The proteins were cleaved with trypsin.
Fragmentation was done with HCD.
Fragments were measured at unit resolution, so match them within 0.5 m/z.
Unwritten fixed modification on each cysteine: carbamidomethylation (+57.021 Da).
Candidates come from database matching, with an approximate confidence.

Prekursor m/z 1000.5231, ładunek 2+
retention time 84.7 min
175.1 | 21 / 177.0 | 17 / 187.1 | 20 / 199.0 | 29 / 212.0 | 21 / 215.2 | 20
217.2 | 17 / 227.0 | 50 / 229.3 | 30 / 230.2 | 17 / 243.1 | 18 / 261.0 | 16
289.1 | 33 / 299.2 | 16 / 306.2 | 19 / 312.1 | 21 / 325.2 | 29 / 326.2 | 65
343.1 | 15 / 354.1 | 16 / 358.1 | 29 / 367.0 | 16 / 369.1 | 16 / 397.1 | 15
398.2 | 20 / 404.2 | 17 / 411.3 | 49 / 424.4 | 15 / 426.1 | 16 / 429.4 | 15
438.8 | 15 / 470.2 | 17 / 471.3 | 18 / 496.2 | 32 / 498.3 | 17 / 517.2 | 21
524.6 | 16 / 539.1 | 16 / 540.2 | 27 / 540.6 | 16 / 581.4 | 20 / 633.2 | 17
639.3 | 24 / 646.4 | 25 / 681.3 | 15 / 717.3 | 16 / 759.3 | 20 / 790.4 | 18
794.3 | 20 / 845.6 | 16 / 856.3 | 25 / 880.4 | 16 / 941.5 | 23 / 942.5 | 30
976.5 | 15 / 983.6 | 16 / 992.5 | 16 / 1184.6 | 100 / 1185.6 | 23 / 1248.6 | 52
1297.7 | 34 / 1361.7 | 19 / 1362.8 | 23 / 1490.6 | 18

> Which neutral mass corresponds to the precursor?
1999.032 Da. Working: subtract the proton mass 1.00728 from the m/z, then multiply by 2.

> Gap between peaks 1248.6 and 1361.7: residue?
Peak-to-peak difference 113.1; matches leucine or isoleucine (L/I), residue mass 113.1.

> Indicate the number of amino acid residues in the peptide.
18 amino acid residues.

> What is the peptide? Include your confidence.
{"ELAPEVIGSVVM(ox)LEIDNR": "99%"}

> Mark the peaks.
[(175.1, "y1 +R"), (289.1, "y2 +N"), (404.2, "y3 +D"), (517.2, "y4 +I"), (646.4, "y5 +E"), (759.3, "y6 +L"), (1248.6, "y11"), (1361.7, "y12 +I"), (681.3, "y12²⁺"), (243.1, "b2 +EL"), (411.3, "b4 +AP"), (540.2, "b5 +E"), (639.3, "b6 +V"), (215.2, "a2")]

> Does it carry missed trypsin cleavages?
No site was missed.

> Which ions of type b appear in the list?
b2, b4, b5 and b6.